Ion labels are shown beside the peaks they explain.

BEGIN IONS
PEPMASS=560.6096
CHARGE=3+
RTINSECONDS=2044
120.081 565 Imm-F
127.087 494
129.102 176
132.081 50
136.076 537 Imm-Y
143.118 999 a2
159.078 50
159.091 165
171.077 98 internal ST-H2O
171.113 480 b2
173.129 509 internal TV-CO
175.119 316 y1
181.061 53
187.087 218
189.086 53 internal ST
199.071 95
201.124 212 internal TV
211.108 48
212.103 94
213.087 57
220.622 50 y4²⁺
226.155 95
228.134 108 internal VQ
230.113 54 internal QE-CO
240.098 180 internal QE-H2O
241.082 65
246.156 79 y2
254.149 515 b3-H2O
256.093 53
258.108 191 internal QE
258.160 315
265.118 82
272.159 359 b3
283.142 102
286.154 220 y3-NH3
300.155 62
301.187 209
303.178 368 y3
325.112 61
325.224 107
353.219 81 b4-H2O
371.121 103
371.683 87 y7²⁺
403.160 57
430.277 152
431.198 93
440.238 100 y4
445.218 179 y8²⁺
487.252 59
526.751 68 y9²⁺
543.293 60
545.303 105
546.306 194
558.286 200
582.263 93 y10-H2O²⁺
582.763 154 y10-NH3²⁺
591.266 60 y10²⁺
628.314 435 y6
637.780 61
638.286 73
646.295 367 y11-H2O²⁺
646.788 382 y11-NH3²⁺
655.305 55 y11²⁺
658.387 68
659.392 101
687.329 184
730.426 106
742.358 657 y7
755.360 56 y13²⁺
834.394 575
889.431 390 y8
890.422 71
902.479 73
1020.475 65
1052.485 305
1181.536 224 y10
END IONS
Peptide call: GLTVQEYFNSTHGAR
Confidence in the match: firm, 99%
Molecular formula: C73H110N22O24
Monoisotopic mass: 1678.8063 Da
Error: +0.4 ppm
Bond coverage: 12 of 14
From protein: DNA-directed RNA polymerase subunit beta' (rpoC, Q9AAU1)
Protein positions: 762-776
Organism: Caulobacter vibrioides
Specificity: one end was not made by the enzyme
Order not shown by the fragments: G1-L2, S10-T11

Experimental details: Species of origin: Caulobacter vibrioides. Formaldehyde-crosslinked cells grown in M2G with xylose were lysed (French press, Triton X-100), anti-FLAG magnetic bead pull-down, on-bead trypsin digestion, C18 cleanup, LC-MS/MS on Q Exactive Plus. Cleavage enzyme: trypsin. The fragmentation method was HCD, and the measurements were made on Q Exactive Plus.